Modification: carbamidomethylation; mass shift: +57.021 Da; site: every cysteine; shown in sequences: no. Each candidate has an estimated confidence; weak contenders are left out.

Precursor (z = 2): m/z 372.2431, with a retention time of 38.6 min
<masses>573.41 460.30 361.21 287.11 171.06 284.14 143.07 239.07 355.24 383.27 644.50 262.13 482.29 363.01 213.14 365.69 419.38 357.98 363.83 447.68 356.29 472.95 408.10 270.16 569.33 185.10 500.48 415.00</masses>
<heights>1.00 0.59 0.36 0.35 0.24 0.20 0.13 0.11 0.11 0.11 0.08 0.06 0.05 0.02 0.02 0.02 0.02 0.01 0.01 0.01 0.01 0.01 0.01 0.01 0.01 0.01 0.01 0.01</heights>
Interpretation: VAIVVSR (firm, 99%)
Mods: none | Calculated monoisotopic mass: 742.4701 Da | Precursor mass error: +2.0 ppm | Matched intensity: 92% | Protein match: 6,7-dimethyl-8-ribityllumazine synthase (ribH, A6QHU9) | Position in protein: 14-20 | Order taken from the database: none
Peak annotations:
y2	262.13
y3	361.21
y4	460.30
y5	573.41
y5(2+)	287.11
y6	644.50
b2	171.06
b3	284.14
b4	383.27
b5	482.29
b6	569.33
a2	143.07
a4	355.24

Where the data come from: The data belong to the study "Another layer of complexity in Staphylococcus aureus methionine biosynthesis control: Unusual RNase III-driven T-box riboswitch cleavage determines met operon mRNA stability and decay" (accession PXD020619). Origin (species): Staphylococcus aureus subsp. aureus str. Newman. Digested with trypsin. Fragmented by CID. Fragment m/z values are accurate only to about 0.5.